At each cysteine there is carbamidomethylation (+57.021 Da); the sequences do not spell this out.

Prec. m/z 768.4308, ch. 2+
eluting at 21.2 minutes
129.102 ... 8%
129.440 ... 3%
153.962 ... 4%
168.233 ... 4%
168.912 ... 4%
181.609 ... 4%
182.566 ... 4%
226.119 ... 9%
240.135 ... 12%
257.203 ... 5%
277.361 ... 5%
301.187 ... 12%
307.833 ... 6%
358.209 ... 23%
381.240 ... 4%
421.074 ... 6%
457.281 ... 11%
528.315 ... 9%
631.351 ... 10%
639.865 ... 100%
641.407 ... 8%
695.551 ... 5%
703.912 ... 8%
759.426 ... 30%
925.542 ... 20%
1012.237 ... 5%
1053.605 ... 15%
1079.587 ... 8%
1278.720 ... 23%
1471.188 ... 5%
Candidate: EKPQQGQVLAVGPGK
Match confidence: 99%
Could also be: -
Elemental formula: C67H114N20O21
Error: +0.2 ppm
Intensity explained: 83%
Bonds covered: 9 of 14
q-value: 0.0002
Protein match: Co-chaperonin GroES (groS1, A0A0D8FX15)
Protein's organism: Ferrimicrobium acidiphilum
Precursor neutral mass: 1534.847 Da
Order not shown by the fragments: P3-Q4, G6-V8, P13-K15
Peak labels:
- 129.102: y1-18
- 226.119: internal PQ
- 240.135: b2-18
- 301.187: y3
- 358.209: y4
- 457.281: y5
- 528.315: y6
- 631.351: y13-17^2+
- 639.865: y13^2+
- 641.407: y7
- 703.912: y14^2+
- 759.426: precursor-18^2+
- 925.542: y10
- 1053.605: y11
- 1079.587: b10
- 1278.720: y13

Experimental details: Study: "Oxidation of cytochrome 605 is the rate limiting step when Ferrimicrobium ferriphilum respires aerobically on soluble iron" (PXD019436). The sample material stems from Ferrimicrobium acidiphilum DSM 19497. Sample conditions: strain: DSM 19497; material: cells. The digest was prepared with trypsin. Run on Orbitrap Fusion, fragmented with HCD.